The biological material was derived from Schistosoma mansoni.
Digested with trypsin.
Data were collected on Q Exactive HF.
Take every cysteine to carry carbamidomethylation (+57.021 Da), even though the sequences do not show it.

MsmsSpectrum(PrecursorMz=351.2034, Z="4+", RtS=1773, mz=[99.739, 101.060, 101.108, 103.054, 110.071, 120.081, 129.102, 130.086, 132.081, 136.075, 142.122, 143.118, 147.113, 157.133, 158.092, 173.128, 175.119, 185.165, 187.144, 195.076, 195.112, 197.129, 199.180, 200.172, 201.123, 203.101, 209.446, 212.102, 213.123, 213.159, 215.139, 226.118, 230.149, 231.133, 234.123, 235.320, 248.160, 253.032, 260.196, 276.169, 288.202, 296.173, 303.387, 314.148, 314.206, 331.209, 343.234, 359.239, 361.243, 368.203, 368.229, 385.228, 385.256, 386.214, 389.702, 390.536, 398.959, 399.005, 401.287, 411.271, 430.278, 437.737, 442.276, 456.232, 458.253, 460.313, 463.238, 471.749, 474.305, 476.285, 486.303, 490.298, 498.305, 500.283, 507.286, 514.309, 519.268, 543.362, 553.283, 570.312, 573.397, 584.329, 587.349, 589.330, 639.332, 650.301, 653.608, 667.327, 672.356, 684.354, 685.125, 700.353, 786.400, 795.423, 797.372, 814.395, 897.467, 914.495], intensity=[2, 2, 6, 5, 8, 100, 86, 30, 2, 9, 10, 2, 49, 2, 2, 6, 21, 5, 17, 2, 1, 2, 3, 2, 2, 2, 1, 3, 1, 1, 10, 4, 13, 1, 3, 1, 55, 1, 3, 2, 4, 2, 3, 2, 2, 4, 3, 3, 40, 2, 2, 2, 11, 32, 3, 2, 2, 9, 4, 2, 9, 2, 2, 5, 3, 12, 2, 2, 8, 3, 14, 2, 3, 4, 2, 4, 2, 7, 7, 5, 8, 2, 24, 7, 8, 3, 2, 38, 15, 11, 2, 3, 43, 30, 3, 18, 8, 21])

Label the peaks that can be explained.
147.113 -> y1, 248.160 -> y2, 361.243 -> y3, 460.313 -> y4, 584.329 -> b5, 795.423 -> b7, 471.749 -> b8(2+), 129.102 -> y1-18, 130.086 -> y1-17, 230.149 -> y2-18, 231.133 -> y2-17, 343.234 -> y3-18, 226.118 -> b2-17, 296.173 -> b3-18, 389.702 -> b7-17(2+), 463.238 -> b8-17(2+), 101.108 -> a1, 314.206 -> VIT internal, 368.203 -> NRP internal, 456.232 -> NANR internal, 120.081 -> imm F

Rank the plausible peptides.
* KNANRPNFVITK (0.99)

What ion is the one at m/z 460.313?
m/z 460.313: y4, the last 4 residues (VITK), charge 1+.

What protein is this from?
Troponin t, invertebrate, putative (A0A5K4EZE2), residues 130 to 141 (not unique: other genes encoding it, 1).

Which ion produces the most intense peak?
That peak, m/z 120.081, is imm F: the immonium ion of phenylalanine.